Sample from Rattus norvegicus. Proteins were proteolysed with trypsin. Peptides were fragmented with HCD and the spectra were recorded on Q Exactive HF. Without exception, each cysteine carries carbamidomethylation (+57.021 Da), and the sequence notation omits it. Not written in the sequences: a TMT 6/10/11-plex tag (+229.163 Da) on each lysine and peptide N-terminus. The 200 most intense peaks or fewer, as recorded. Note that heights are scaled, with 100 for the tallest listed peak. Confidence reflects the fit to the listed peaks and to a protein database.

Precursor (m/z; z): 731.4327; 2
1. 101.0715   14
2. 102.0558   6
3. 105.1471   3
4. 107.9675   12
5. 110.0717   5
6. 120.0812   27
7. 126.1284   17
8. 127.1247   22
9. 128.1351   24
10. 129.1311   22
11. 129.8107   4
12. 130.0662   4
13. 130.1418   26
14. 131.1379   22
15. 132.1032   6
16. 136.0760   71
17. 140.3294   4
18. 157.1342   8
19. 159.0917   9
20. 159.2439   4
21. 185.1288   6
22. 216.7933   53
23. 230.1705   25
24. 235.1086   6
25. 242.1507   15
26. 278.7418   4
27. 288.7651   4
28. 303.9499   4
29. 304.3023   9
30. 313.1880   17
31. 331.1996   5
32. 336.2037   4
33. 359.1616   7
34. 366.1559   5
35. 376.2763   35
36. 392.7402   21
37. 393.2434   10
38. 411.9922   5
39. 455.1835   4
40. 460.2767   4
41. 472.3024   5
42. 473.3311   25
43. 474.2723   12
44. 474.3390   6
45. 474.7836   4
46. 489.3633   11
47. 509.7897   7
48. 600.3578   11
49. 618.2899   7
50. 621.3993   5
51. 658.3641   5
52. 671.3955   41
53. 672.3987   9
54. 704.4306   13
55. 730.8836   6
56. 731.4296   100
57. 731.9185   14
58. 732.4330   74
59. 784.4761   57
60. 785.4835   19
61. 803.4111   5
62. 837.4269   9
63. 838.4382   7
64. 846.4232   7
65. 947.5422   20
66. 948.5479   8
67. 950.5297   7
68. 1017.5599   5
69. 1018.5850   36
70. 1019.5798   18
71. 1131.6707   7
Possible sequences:
#1 ELQALYALQAL	0.99
Molecular formula: C65[13C]4H113N14[15N]O19; Calculated mass: 1460.8442 Da; Intensity explained: 55%; Peptide ends: one end was not made by the enzyme
Assigned peaks:
132.1032 → y1
331.1996 → y3
472.3024 → b2
600.3578 → b3
671.3955 → b4
784.4761 → b5
947.5422 → b6
1018.5850 → b7
1131.6707 → b8
185.1288 → y2-H2O
313.1880 → y3-H2O
731.4296 → p^2
101.0715 → imm Q
102.0558 → imm E
136.0760 → imm Y
230.1705 → intact tag
126.1284 → tag reporter
127.1247 → tag reporter
128.1351 → tag reporter
129.1311 → tag reporter
130.1418 → tag reporter
131.1379 → tag reporter
672.3987 → b4 isotope
785.4835 → b5 isotope
948.5479 → b6 isotope
1019.5798 → b7 isotope